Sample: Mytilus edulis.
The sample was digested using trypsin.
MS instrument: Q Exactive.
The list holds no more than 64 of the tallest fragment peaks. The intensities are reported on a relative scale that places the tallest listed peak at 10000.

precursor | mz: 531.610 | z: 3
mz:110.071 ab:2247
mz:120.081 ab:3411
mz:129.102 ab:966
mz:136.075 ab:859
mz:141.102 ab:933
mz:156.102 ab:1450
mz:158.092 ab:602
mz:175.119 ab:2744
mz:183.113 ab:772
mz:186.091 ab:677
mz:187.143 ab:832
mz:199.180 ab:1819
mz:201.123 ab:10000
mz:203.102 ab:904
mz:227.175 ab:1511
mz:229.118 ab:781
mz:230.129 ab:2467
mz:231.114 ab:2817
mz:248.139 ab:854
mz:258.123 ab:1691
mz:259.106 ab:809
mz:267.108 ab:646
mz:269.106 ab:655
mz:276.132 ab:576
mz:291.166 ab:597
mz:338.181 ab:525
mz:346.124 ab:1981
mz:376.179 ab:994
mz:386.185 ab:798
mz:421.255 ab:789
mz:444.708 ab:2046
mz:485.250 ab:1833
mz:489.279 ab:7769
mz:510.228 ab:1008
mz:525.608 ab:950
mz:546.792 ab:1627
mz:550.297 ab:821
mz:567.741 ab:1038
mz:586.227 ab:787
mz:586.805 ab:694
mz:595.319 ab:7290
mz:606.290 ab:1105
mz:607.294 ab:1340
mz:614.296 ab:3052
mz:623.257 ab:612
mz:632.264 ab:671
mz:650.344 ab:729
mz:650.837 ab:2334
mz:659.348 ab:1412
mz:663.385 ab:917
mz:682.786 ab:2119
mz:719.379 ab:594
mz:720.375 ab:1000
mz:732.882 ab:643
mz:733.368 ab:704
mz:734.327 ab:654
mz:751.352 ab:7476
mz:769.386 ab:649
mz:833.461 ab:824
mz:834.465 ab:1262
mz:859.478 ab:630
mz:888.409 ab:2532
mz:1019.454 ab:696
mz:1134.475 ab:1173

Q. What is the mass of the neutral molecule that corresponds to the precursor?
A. 1591.808 Da, from (m/z − 1.00728) × 3.

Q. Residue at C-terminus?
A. The residue is arginine (R).

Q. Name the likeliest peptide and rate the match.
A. QFQPDTGRIEVFR
Estimated probability: 0.99

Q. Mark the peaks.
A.
120.081: imm F
158.092: y1-NH3
175.119: y1
248.139: a2
258.123: b2-H2O
259.106: b2-NH3
276.132: b2
386.185: b3-H2O
421.255: y3
489.279: y8++
525.608: precursor-H2O+++
546.792: y9++
550.297: y4
586.805: y10-NH3++
595.319: y10++
650.344: y11-H2O++
650.837: y11-NH3++
659.348: y11++
663.385: y5
732.882: y12++
859.478: y7-NH3
Apparently also in the isolation window: DITEDMHHEFYR (3+), giving b2 229.118, y2 338.181, y3 485.250, y4 614.296, y5 751.352, y6 888.409, y7 1019.454, y8 1134.475